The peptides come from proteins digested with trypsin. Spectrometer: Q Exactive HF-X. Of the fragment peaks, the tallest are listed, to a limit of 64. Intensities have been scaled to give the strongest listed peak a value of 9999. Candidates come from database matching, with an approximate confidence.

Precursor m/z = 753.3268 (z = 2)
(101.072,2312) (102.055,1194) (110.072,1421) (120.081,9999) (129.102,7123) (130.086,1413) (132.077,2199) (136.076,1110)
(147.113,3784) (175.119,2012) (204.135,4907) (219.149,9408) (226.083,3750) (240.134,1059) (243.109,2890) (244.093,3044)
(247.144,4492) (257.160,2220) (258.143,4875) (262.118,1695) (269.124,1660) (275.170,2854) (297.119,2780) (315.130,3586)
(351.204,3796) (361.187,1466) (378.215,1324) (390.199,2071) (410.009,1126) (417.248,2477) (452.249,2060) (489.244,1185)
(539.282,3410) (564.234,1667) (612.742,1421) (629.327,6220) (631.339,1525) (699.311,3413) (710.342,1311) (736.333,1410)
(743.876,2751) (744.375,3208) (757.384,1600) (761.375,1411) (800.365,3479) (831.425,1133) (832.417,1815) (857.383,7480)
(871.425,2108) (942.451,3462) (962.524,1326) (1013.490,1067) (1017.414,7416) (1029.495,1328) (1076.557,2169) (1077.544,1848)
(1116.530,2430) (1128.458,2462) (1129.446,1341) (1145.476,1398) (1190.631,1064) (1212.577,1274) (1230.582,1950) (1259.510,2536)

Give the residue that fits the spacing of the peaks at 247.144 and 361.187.
The separation is 114.043, consistent with asparagine (N) at residue mass 114.043.

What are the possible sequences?
VFNQC[Carbamidomethyl]GTC[Carbamidomethyl]STFGK - firm

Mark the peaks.
immonium Q 101.07 | immonium F 120.08 | y1-H2O 129.10 | y1-NH3 130.09 | y1 147.11 | y2 204.14 | a2 219.15 | int. NQ 243.11 | b2 247.14 | int. FN 262.12 | y3 351.20 | b3 361.19 | y4 452.25 | b4 489.24 | y5 539.28 | y10-H2O^2 564.23 | y6 699.31 | y7 800.37 | y8 857.38 | y9 1017.41 | y10-NH3 1128.46 | y10 1145.48 | y11 1259.51

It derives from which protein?
cathepsin X (DPMN_097718, A0A9D4LAR8, Dreissena polymorpha), residues 172 to 184.

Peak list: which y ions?
y1, y2, y3, y4, y5, y6, y7, y8, y9, y10 and y11.